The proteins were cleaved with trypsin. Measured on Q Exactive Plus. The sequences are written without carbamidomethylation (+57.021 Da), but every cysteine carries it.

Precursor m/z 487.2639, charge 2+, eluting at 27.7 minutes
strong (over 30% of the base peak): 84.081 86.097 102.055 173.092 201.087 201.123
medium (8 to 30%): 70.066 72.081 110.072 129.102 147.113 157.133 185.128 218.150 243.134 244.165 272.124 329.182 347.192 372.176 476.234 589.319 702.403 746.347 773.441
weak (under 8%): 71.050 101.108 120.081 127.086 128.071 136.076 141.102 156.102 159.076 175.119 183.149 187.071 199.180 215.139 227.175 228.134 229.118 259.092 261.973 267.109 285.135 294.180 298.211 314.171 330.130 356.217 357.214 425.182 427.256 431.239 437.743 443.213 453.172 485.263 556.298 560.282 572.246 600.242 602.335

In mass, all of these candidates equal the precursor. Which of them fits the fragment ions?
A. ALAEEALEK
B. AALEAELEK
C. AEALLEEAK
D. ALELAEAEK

The answer is C.

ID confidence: 0.99
Matched peaks: {"a2": 173.09, "b2": 201.09, "imm. L/I": 86.10, "y2-17": 201.12, "imm. E": 102.06, "imm. K-17": 84.08, "y5": 589.32, "y2": 218.15, "y7": 773.44, "b3": 272.12, "y1-18": 129.10, "y4": 476.23, "y1": 147.11, "int AL": 185.13, "int LE": 243.13, "y3-18": 329.18, "y3": 347.19, "y6": 702.40, "int AL-28": 157.13, "int LEE": 372.18, "int ALL": 298.21, "int EE": 259.09, "int LEEA": 443.21, "int LL-28": 199.18, "int LL": 227.18, "int EEA": 330.13, "int EALL": 427.26, "int LLE": 356.22, "int LE-28": 215.14, "int EAL": 314.17, "imm. K": 101.11, "int LLEE": 485.26}